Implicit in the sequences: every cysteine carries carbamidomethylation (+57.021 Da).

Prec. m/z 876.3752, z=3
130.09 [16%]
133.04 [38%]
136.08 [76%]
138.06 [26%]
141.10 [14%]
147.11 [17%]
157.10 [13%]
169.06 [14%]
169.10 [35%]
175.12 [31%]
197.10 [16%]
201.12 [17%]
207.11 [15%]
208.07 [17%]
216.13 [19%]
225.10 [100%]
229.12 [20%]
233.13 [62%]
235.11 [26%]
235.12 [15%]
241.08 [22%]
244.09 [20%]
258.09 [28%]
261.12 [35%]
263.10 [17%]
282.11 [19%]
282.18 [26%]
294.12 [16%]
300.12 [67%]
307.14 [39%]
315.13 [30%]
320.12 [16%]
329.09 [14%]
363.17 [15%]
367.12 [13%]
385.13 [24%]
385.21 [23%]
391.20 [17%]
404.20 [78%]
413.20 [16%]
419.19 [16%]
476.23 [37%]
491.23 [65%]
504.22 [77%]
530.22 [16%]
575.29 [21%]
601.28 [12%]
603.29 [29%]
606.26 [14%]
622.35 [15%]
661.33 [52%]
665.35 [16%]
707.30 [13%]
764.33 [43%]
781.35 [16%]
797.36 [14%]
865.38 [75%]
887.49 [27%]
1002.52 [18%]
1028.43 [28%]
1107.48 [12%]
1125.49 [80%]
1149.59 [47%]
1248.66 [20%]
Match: YAQDFGVVEEGCFPYTGTDSPCK (firm)
Precursor error: +1.7 ppm
Bond coverage: 13 of 22
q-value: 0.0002
Annotated peaks: y1-NH3 = 130.09, immonium C(cam) = 133.04, immonium Y = 136.08, y1 = 147.11, a2 = 207.11, b2 = 235.11, int DSP-H2O = 282.11, int DSP = 300.12, y2 = 307.14, int AQD = 315.13, int DFG = 320.12, b3 = 363.17, int GVVE = 385.21, y3 = 404.20, int DFGV = 419.19, y4 = 491.23, y5 = 606.26, y6 = 707.30, y7 = 764.33, b7 = 781.35, y8 = 865.38, y9 = 1028.43, y10-H2O = 1107.48, y10 = 1125.49

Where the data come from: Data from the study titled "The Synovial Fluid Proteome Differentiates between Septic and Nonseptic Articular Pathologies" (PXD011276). Origin (species): Equus caballus. Sample conditions: material: synovial fluid; health: osteoarthritis; extract: ProteoMiner low-abundance protein enrichment, on-bead tryptic digest. The proteins were cleaved with trypsin. Instrument = Q Exactive.